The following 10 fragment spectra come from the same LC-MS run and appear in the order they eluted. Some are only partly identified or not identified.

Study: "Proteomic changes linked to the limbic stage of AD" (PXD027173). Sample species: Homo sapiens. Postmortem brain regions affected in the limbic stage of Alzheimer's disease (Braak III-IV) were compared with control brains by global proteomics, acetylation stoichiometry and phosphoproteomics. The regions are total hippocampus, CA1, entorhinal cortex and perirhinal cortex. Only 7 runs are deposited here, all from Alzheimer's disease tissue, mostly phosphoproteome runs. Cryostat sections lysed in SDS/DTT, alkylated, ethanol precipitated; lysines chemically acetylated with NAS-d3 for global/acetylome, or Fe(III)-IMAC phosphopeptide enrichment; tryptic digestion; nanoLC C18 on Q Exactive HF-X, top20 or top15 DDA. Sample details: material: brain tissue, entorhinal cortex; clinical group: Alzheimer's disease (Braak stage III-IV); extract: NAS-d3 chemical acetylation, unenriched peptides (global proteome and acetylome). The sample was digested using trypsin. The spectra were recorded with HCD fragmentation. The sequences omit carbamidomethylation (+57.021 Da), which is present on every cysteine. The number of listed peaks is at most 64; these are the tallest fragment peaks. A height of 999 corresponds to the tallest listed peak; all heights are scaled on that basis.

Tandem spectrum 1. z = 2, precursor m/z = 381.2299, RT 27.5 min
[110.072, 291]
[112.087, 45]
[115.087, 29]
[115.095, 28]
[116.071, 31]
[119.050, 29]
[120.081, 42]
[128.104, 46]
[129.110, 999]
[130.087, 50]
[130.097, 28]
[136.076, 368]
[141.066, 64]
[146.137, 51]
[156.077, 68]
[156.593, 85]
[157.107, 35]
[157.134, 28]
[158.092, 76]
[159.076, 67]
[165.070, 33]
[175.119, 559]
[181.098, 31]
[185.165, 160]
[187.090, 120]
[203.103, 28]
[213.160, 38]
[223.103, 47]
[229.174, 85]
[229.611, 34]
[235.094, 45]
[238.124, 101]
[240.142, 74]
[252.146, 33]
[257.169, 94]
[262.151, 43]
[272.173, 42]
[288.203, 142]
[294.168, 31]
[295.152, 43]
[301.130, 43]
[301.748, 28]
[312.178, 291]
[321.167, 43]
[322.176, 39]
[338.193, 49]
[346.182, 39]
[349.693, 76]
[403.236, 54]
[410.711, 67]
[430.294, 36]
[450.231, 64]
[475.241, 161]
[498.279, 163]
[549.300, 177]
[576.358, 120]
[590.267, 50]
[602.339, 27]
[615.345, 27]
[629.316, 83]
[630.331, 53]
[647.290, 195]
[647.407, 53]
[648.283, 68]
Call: LVVTSSR 35%; anything else 65%
Peak labels:
m/z 175.119: y(1)
m/z 549.300: y(5)
m/z 185.165: a(2)
m/z 158.092: y(1)-NH3
m/z 450.231: y(4)
m/z 112.087: imm. R-NH3
m/z 262.151: y(2)
m/z 213.160: b(2)
m/z 157.107: y(1)-H2O

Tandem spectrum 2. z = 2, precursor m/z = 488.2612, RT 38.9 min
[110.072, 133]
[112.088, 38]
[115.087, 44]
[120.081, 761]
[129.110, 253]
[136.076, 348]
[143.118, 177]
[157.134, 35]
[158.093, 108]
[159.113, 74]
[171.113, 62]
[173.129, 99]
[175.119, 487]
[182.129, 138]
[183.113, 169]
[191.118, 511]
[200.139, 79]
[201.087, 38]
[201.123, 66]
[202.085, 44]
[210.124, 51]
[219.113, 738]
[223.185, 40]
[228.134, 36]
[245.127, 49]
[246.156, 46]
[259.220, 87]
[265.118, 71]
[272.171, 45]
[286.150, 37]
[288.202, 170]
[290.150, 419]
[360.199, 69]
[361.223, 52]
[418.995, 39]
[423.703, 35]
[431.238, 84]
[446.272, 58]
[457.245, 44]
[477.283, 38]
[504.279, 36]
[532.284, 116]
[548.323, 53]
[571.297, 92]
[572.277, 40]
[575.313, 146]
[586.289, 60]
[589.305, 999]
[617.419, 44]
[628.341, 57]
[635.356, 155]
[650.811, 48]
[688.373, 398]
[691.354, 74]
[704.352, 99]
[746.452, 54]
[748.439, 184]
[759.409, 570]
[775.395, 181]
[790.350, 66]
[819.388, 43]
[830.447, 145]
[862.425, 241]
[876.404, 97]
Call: ISAEETVAR 95%
PTMs: none | Monoisotopic mass: 974.5033 Da | Protein match: Proline-rich protein 36 (PRR36, Q9H6K5)
Peak labels:
m/z 175.119: y(1)
m/z 862.425: y(8)
m/z 775.395: y(7)
m/z 183.113: b(2)-H2O
m/z 575.313: y(5)
m/z 158.093: y(1)-NH3
m/z 704.352: y(6)
m/z 173.129: a(2)
m/z 201.123: b(2)
m/z 446.272: y(4)
m/z 246.156: y(2)
m/z 112.088: imm. R-NH3

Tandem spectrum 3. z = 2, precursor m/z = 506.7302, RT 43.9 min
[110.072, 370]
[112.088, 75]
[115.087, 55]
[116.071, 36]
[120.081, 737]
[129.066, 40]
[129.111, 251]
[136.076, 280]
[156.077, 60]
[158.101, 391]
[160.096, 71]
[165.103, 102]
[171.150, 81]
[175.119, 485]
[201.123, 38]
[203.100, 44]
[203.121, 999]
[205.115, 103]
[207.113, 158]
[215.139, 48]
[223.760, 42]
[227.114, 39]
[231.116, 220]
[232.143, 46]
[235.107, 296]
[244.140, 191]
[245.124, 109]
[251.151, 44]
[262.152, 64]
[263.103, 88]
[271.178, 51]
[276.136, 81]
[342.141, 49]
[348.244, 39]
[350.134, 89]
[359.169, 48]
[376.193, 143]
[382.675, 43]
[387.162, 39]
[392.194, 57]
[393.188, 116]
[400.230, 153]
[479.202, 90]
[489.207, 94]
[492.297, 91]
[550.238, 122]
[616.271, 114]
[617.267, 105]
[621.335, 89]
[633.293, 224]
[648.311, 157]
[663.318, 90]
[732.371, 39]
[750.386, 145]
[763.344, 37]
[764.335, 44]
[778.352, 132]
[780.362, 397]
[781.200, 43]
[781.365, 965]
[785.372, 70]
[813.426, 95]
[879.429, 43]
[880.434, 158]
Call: AYDLAGSCR 80%; anything else 20%
Peak labels:
m/z 175.119: y(1)
m/z 235.107: b(2)
m/z 136.076: imm. Y
m/z 207.113: a(2)
m/z 778.352: y(7)
m/z 550.238: y(5)
m/z 479.202: y(4)
m/z 663.318: y(6)
m/z 350.134: b(3)
m/z 112.088: imm. R-NH3
Probable co-eluting peptide: MVFQENSR (2+), giving b(2) 231.116, y(2) 262.152, y(3) 376.193, y(5) 633.293, y(6) 780.362, y(7) 879.429

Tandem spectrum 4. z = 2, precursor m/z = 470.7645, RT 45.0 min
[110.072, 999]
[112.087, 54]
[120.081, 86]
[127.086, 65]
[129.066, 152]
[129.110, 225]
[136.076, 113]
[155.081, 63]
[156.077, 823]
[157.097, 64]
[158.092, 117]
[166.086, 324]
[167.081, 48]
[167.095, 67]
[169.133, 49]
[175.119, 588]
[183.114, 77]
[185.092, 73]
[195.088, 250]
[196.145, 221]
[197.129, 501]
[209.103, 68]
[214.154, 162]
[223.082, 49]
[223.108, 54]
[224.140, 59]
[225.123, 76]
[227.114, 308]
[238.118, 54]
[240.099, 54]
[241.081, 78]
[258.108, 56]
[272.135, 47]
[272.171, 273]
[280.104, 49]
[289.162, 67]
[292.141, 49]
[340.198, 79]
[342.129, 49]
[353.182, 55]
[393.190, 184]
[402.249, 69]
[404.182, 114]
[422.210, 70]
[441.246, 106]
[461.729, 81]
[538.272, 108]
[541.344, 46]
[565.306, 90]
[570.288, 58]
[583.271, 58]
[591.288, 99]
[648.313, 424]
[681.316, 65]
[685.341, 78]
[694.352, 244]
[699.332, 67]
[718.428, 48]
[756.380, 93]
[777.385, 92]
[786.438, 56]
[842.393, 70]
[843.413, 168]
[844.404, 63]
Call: GPGTSGIPVR 40%; anything else 60%
Peak labels:
m/z 175.119: y(1)
m/z 158.092: y(1)-NH3
m/z 127.086: a(2)
m/z 155.081: b(2)
m/z 570.288: b(7)
m/z 786.438: y(8)
m/z 112.087: imm. R-NH3
m/z 541.344: y(5)

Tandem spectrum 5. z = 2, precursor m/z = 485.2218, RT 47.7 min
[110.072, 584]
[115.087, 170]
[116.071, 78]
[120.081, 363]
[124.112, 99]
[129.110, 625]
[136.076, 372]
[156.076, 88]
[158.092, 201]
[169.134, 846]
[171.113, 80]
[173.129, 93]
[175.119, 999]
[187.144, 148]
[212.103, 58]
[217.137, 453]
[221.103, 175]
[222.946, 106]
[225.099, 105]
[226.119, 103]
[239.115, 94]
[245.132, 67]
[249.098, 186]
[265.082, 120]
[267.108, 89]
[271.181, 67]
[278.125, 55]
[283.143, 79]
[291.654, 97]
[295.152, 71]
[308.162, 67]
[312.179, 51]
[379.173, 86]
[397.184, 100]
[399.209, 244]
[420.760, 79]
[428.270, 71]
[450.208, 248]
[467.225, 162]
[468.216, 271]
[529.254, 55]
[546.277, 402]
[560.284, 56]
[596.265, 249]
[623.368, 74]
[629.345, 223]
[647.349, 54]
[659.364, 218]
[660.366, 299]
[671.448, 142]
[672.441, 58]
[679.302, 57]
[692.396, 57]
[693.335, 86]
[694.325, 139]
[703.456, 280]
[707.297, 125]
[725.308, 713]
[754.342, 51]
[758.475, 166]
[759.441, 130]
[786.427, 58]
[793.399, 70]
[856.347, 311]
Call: LMEEYER 85%; anything else 15%
PTMs: none | Monoisotopic mass: 968.4273 Da | Protein match: Alpha-actinin-2 (ACTN2, P35609)
Peak labels:
m/z 175.119: y(1)
m/z 725.308: y(5)
m/z 217.137: a(2)
m/z 136.076: imm. Y
m/z 856.347: y(6)
m/z 596.265: y(4)
m/z 158.092: y(1)-NH3
m/z 467.225: y(3)
m/z 707.297: y(5)-H2O
m/z 245.132: b(2)
Probable co-eluting peptide: ASHTAPQVLFSHR (3+), giving y(2) 312.179, b(4) 397.184, y(3) 399.209, b(5) 468.216, y(4) 546.277, y(5) 659.364, b(7) 693.335

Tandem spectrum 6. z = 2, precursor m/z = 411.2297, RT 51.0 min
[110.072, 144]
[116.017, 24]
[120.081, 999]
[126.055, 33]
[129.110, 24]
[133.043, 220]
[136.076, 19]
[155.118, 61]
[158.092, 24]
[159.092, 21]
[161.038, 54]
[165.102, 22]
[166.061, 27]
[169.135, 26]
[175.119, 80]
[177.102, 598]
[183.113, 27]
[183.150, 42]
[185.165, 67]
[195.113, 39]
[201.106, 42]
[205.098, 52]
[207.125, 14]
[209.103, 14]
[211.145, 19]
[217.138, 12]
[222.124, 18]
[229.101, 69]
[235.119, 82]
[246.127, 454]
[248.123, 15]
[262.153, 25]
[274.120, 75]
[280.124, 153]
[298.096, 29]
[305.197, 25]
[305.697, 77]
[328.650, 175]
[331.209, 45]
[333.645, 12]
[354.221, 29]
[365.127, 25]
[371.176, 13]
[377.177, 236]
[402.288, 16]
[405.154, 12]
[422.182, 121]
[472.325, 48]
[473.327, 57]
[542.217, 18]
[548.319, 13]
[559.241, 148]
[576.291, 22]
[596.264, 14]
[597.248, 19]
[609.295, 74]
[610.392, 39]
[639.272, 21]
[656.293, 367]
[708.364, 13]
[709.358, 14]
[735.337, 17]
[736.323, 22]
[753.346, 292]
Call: LVYDGVR 65%; anything else 35%
Peak labels:
m/z 175.119: y(1)
m/z 609.295: y(5)
m/z 185.165: a(2)
m/z 331.209: y(3)
m/z 158.092: y(1)-NH3
m/z 136.076: imm. Y
m/z 708.364: y(6)
Probable co-eluting peptide: GFCLPPHCSR (3+), giving b(2) 205.098, y(2) 262.153, b(3) 365.127, y(3) 422.182, y(4) 559.241, y(5) 656.293, y(6) 753.346

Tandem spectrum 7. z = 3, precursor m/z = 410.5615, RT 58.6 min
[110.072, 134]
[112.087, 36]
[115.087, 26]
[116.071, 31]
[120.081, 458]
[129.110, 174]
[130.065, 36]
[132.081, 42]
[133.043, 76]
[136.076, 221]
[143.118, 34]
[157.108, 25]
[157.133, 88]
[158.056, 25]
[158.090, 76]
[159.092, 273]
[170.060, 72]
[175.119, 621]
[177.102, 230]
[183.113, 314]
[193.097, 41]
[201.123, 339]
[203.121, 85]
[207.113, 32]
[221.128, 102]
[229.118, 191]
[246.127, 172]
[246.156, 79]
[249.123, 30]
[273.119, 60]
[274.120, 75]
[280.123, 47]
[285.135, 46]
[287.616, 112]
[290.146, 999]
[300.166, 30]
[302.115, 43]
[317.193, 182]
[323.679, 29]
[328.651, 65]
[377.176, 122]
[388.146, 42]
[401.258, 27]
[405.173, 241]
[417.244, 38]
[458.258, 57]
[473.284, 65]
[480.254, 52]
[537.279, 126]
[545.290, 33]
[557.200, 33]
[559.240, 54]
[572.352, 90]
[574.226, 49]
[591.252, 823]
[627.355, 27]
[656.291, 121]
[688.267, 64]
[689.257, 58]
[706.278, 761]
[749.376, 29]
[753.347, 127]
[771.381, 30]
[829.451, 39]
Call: MVGLTTTHTLR 25%; anything else 75%
Peak labels:
m/z 175.119: y(1)
m/z 110.072: imm. H
m/z 203.121: a(2)
m/z 158.090: y(1)-NH3
m/z 829.451: y(7)
m/z 112.087: imm. R-NH3
m/z 627.355: y(5)
m/z 157.108: y(1)-H2O

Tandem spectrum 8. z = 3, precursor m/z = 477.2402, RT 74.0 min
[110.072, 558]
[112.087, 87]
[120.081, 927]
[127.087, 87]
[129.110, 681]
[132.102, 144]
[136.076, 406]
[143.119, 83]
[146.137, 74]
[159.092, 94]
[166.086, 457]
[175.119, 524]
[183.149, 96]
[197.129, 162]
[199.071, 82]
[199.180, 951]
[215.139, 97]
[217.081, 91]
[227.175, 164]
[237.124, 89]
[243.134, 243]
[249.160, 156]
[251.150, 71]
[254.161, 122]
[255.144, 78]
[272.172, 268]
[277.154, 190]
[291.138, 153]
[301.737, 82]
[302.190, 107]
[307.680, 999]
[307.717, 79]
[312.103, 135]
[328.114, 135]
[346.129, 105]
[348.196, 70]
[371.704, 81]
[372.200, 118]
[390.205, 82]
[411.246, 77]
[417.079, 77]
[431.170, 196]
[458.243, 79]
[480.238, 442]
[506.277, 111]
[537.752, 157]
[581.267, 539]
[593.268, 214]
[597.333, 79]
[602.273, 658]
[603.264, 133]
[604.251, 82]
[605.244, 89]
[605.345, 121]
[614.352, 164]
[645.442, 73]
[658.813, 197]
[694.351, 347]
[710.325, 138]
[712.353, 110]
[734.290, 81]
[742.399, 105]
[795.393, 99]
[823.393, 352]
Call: LIEDTEDWRPR 98%
PTMs: none | Monoisotopic mass: 1428.6997 Da | Protein match: PDZ and LIM domain protein 5 (PDLIM5, Q96HC4)
Peak labels:
m/z 307.680: y(4)++
m/z 199.180: a(2)
m/z 602.273: y(9)++
m/z 175.119: y(1)
m/z 480.238: y(7)++
m/z 272.172: y(2)
m/z 593.268: y(9)-H2O++
m/z 658.813: y(10)++
m/z 614.352: y(4)
m/z 227.175: b(2)
m/z 537.752: y(8)++
m/z 254.161: y(2)-H2O
m/z 712.353: y(5)-NH3
m/z 159.092: imm. W
m/z 112.087: imm. R-NH3
m/z 255.144: y(2)-NH3
m/z 411.246: y(3)-NH3

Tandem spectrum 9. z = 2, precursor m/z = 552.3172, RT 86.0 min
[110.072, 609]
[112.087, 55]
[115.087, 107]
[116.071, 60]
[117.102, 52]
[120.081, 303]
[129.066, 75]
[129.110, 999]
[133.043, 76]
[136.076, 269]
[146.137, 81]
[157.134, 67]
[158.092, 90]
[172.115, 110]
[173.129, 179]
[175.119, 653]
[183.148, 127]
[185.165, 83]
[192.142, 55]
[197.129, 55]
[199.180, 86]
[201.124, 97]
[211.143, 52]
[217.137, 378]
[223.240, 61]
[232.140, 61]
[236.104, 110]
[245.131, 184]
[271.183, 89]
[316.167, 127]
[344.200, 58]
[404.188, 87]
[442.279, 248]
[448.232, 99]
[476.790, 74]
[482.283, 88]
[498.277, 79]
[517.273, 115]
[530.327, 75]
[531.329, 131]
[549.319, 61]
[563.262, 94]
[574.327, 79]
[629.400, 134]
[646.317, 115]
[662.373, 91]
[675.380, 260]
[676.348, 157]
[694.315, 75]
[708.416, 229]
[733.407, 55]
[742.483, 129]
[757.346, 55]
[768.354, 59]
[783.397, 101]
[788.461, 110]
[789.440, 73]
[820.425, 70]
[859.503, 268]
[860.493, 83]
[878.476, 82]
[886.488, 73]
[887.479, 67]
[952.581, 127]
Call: MLAITANTLR 85%; anything else 15%
PTMs: none | Monoisotopic mass: 1102.6169 Da | Protein match: Dynamin-like GTPase OPA1, mitochondrial (OPA1, O60313)
Peak labels:
m/z 175.119: y(1)
m/z 217.137: a(2)
m/z 859.503: y(8)
m/z 675.380: y(6)
m/z 245.131: b(2)
m/z 316.167: b(3)
m/z 788.461: y(7)
m/z 158.092: y(1)-NH3
m/z 574.327: y(5)
m/z 112.087: imm. R-NH3

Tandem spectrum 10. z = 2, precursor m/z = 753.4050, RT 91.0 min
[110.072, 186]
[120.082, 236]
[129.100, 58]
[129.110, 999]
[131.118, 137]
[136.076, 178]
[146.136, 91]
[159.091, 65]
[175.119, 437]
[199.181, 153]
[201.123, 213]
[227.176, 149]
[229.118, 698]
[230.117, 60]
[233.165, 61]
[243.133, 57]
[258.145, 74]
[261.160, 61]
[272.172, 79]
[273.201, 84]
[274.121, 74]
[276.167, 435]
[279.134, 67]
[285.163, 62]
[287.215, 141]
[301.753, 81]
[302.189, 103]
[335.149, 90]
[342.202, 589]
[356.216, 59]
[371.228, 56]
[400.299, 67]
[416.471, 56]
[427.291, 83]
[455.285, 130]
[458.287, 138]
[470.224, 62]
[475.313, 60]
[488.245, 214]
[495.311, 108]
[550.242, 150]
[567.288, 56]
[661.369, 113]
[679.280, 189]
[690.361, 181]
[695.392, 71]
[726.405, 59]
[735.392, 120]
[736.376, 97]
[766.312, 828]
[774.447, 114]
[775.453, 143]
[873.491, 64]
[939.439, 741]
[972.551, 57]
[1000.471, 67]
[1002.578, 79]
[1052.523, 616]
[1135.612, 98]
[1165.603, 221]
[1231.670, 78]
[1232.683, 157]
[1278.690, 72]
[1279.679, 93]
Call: none found